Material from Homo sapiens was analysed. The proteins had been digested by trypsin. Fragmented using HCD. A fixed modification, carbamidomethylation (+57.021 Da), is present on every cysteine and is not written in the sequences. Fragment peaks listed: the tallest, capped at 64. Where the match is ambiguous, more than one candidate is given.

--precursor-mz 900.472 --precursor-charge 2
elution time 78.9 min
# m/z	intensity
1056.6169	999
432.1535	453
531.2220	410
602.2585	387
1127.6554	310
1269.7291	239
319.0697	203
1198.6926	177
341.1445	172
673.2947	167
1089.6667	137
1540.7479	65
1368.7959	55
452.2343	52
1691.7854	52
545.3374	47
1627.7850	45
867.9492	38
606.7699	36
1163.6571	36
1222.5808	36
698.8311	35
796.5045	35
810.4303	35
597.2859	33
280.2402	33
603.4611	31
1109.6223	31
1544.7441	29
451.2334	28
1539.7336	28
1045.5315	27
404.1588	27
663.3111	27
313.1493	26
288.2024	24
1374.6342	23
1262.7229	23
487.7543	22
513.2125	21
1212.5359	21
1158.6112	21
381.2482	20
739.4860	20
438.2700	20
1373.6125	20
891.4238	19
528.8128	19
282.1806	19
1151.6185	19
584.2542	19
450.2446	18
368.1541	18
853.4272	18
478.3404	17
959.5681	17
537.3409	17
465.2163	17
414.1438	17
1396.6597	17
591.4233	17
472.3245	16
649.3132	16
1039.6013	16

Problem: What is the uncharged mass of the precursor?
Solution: First m/z − 1.00728, then × 2: 1798.929 Da.

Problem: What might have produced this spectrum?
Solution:
  (carb)-DCLVAAAPYGGPIALLR (confidence 99%)

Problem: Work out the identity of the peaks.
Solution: 282.1806: int PIA, 288.2024: y2, 319.0697: b2, 404.1588: a3, 414.1438: b3-H2O, 432.1535: b3, 472.3245: y4, 513.2125: b4-H2O, 528.8128: y10++, 531.2220: b4, 584.2542: b5-H2O, 602.2585: b5, 673.2947: b6, 739.4860: y7, 796.5045: y8, 959.5681: y9, 1056.6169: y10, 1127.6554: y11, 1198.6926: y12, 1269.7291: y13, 1368.7959: y14

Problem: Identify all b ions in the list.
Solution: b2, b3, b4, b5 and b6.

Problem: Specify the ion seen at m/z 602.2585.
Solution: The peak at m/z 602.2585 is assigned to b5, which represents the first 5 residues (DCLVA), charge 1+.

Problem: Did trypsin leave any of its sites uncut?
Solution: There are none.